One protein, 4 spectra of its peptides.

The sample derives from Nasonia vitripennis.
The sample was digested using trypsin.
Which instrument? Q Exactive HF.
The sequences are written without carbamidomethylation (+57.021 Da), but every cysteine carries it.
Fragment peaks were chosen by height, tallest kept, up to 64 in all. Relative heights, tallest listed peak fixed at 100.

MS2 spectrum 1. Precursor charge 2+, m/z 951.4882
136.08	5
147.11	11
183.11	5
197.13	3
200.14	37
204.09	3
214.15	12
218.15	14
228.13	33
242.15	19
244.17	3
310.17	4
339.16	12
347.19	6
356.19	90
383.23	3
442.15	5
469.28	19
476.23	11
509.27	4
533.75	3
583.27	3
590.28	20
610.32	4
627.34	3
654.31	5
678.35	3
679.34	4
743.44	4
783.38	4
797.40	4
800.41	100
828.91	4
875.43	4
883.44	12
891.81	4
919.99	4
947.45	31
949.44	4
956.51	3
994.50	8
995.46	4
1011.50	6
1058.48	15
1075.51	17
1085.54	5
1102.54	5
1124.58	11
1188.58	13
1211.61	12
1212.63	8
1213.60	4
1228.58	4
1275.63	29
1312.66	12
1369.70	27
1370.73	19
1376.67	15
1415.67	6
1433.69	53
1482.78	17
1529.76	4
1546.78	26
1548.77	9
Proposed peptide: NLQLGTSLQM(ox)PLNEEAK, confident, 99%
Peaks accounted for:
- y7, 800.41
- b3, 356.19
- y13, 1433.69
- a2, 200.14
- b2, 228.13
- y8, 947.45
- y11, 1275.63
- y13-CH4SO, 1369.70
- y14, 1546.78
- y5, 590.28
- b4, 469.28
- int(LQ), 242.15
- y9, 1075.51
- y14-CH4SO, 1482.78
- y12, 1376.67
- y9-NH3, 1058.48
- y2, 218.15
- y10, 1188.58
- b3-NH3, 339.16
- int(LQ-CO), 214.15
- y4, 476.23
- y1, 147.11
- y3, 347.19
- y13-H2O, 1415.67
- int(PLNEEA), 654.31
- b5-NH3, 509.27
- y15-H2O++, 828.91
- y14-NH3, 1529.76
- y7-NH3, 783.38
- b6-NH3, 610.32
- int(PLNEE), 583.27
- b6, 627.34

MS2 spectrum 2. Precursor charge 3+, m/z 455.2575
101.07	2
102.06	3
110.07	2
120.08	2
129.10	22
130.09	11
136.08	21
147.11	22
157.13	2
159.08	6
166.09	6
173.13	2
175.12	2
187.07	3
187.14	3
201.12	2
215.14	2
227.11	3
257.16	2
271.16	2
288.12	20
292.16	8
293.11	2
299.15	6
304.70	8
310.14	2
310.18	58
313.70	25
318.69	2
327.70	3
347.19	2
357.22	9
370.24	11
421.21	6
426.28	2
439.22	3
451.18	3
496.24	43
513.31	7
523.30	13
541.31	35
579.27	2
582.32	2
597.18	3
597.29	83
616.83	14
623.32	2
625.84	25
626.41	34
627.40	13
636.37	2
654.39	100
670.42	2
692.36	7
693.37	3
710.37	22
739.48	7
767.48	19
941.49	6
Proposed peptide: LSRPSLLTGEYK, confident, 99%
Peaks accounted for:
- b6, 654.39
- y5, 597.29
- y2, 310.18
- y4, 496.24
- b5, 541.31
- y11++, 625.84
- y1, 147.11
- y6, 710.37
- y1-H2O, 129.10
- Y immonium, 136.08
- int(TGE), 288.12
- b7, 767.48
- y11-H2O++, 616.83
- b5-H2O, 523.30
- y1-NH3, 130.09
- b3, 357.22
- y2-H2O, 292.16
- y6-H2O, 692.36
- a5, 513.31
- a7, 739.48
- int(TG), 159.08
- y5++, 299.15
- y3-H2O, 421.21
- int(LT-CO), 187.14
- int(TGEY), 451.18
- b6++, 327.70
- E immonium, 102.06
- int(GE), 187.07
- y3, 439.22
- int(LT), 215.14
- y5-H2O, 579.27
- int(EY), 293.11
- y10++, 582.32
- a2, 173.13
- b2, 201.12
- b5++, 271.16

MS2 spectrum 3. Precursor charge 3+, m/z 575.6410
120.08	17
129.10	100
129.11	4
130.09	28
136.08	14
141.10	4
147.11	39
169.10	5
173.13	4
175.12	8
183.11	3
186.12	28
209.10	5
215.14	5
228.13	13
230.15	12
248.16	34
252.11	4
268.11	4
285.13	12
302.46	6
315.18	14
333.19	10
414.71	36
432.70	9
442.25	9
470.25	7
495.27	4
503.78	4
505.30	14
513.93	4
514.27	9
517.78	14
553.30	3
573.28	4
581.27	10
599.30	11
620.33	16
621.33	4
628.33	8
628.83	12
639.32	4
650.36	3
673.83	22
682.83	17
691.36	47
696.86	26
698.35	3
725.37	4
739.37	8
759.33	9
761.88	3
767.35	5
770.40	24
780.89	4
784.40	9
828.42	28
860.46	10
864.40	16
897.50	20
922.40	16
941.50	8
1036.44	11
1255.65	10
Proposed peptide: GKFHNSLLHADGSITK, confident, 99%
Peaks accounted for:
- y1-H2O, 129.10
- y7, 691.36
- y1, 147.11
- y8++, 414.71
- y2, 248.16
- y1-NH3, 130.09
- b2, 186.12
- y8, 828.42
- y13++, 696.86
- y14++, 770.40
- b13-H2O++, 673.83
- b8, 897.50
- b13++, 682.83
- F immonium, 120.08
- y6, 620.33
- b9++, 517.78
- b3-H2O, 315.18
- y5, 505.30
- int(FH), 285.13
- y12++ 13C, 628.83
- y2-H2O, 230.15
- y12, 1255.65
- b3, 333.19
- b7, 784.40
- y12++, 628.33
- b14++, 739.37
- y9, 941.50
- b4, 470.25
- int(HA), 209.10
- int(IT), 215.14
- b2-NH3, 169.10
- int(HN), 252.11
- b15-H2O++, 780.89
- b12++, 639.32
- y14+++, 513.93
- b10++, 553.30
- y14-NH3++, 761.88

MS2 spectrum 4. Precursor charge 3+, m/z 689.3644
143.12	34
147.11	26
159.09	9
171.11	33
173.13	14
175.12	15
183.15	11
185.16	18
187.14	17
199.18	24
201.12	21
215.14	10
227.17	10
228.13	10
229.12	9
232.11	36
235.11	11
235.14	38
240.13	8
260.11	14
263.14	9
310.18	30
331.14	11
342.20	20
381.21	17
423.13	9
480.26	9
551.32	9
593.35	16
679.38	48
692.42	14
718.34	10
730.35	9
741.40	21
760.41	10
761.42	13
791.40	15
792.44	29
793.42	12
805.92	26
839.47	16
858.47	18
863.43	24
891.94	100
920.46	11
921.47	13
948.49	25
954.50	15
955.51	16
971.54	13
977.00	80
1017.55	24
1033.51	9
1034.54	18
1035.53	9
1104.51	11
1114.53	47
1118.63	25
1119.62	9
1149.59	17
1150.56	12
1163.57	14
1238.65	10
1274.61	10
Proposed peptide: LGLGDESRPWYLGAGLAYK, confident, 99%
Peaks accounted for:
- y16++, 891.94
- y18++, 977.00
- y7, 679.38
- a2, 143.12
- b2, 171.11
- y2, 310.18
- y14++, 805.92
- y1, 147.11
- y17++, 948.49
- y15++, 863.43
- y13++, 741.40
- y3, 381.21
- int(AY), 235.11
- y11, 1238.65
- int(GLG), 228.13
- b11, 1274.61
- y5, 551.32
- W immonium, 159.09

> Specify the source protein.
Uncharacterized protein (A0A7M7G6R3).

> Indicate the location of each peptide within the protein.
LSRPSLLTGEYK (69-80), GKFHNSLLHADGSITK (110-125), LGLGDESRPWYLGAGLAYK (207-225), NLQLGTSLQMPLNEEAK (239-255).

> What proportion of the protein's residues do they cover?
They cover 23% of the protein, 64 of its 282 residues.